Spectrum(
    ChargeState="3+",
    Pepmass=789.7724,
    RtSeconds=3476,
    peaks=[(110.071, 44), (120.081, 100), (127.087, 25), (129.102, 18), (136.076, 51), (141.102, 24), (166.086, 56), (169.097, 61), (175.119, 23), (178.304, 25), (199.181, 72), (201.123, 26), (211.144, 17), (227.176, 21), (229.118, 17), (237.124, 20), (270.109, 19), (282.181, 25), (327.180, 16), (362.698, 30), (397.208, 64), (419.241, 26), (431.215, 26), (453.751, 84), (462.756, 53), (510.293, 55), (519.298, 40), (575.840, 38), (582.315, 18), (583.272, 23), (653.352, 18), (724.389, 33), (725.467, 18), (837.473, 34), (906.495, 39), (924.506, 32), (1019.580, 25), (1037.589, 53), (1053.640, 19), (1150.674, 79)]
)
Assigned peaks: 120.081 = immonium F; 1150.674 = b11+; 199.181 = a2+; 397.208 = int. PAID; 166.086 = y1+; 110.071 = immonium H; 575.840 = b11++; 282.181 = int. LPA; 583.272 = int. PAIDAD; 227.176 = b2+; 237.124 = y2+; 653.352 = int. PPLHHA; 582.315 = int. PPLHH
Putative IDs:
#1 LIPPLHHAAISLLPAIDADTAAF	low
#2 LIPPLHHAASILLPAIDADTAAF	very low
The peaks leave doubt about the order of one residue pair.
Neutral mass: 2366.295 Da

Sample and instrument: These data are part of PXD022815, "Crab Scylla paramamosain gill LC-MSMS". In terms of species, the sample is from Scylla paramamosain. Cleavage enzyme: trypsin. Instrument = Orbitrap Fusion Lumos; fragmentation = HCD.